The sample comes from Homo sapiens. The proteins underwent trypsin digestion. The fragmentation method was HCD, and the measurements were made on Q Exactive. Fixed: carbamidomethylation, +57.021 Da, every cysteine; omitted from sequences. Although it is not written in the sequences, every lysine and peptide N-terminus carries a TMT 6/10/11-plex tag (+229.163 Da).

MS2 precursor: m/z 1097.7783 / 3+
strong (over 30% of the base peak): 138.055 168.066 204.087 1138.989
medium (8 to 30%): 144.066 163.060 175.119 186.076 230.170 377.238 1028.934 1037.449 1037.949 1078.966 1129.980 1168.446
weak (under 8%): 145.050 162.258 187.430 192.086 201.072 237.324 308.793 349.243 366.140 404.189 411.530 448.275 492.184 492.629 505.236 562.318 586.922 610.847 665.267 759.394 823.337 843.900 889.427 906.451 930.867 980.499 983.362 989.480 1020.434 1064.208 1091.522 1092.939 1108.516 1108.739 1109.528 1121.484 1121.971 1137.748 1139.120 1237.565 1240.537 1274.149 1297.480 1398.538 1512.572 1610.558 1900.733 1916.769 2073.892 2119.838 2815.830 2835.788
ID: FAN[Glycan:HexNAc2Hex5]NTEGQCGTCTNDR selected as M+1
Estimated probability: 0.90
Modifications: an N-glycan of composition HexNAc2Hex5 on N3
Theoretical neutral mass: 3289.3072 Da
Share of listed intensity explained: 80%
Bond coverage: 12 of 15
Measured neutral mass: 3290.313 Da (M+1 peak)
Annotated peaks: 175.119 y1; 404.189 y3; 505.236 y4; 665.267 y5; 823.337 y7; 983.362 y8; 492.184 y8^2; 1168.446 y10; 1297.480 y11; 1398.538 y12; 1512.572 y13; 377.238 b1; 448.275 b2; 562.318 b3; 906.451 b6; 1091.522 b8; 759.394 b5-18; 889.427 b6-17; 349.243 a1; 138.055 ox HexNAc fragment; 144.066 ox HexNAc fragment; 168.066 ox HexNAc-2H2O; 186.076 ox HexNAc-H2O; 204.087 ox HexNAc; 366.140 ox HexHexNAc; 1037.449 Y0^2; 1138.989 Y1^2; 1240.537 Y2^2; 2073.892 Y0; 230.170 cleaved tag; 1037.949 Y0^2+i